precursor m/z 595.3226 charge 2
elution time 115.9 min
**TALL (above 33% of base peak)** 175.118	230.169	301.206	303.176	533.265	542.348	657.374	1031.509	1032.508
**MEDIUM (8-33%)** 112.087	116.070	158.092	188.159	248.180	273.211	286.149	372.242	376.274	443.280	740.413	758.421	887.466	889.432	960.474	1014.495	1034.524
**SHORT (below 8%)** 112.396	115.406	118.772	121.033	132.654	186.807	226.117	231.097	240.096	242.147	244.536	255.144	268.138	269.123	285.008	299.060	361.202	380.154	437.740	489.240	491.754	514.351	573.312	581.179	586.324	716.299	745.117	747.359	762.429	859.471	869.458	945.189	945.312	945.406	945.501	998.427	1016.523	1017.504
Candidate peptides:
1) [+229.1629]-AAAVDTEQR | 99%
Modifications: a TMT 6/10/11-plex tag on the N-terminus
Formula: C46[13C]4H85N14[15N]O18
Calculated mass: 1188.6302 Da
Mass error: +0.4 ppm
Protein: Uncharacterized protein (CHLRE_07g353150v5, A0A2K3DLF6)
Protein positions: 107-115
Taxon: Chlamydomonas reinhardtii
Precursor neutral mass: 1188.631 Da
Stretches of unproven order: none
Marked peaks:
- 112.087: imm R-17
- 158.092: y1-17
- 175.118: y1
- 230.169: tag ion
- 231.097: int(TE)
- 242.147: int(AAV)
- 273.211: a1
- 286.149: y2-17
- 301.206: b1
- 303.176: y2
- 372.242: b2
- 443.280: b3
- 514.351: a4
- 533.265: y4
- 542.348: b4
- 657.374: b5
- 740.413: b6-18
- 747.359: y6
- 758.421: b6
- 859.471: a7
- 869.458: b7-18
- 887.466: b7
- 889.432: y8

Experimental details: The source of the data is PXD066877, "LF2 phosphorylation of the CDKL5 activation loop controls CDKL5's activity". The specimen is from Chlamydomonas reinhardtii. Sample details: method: TMT 6-plex, Q Exactive Plus. The protease used was trypsin. Acquired with HCD fragmentation.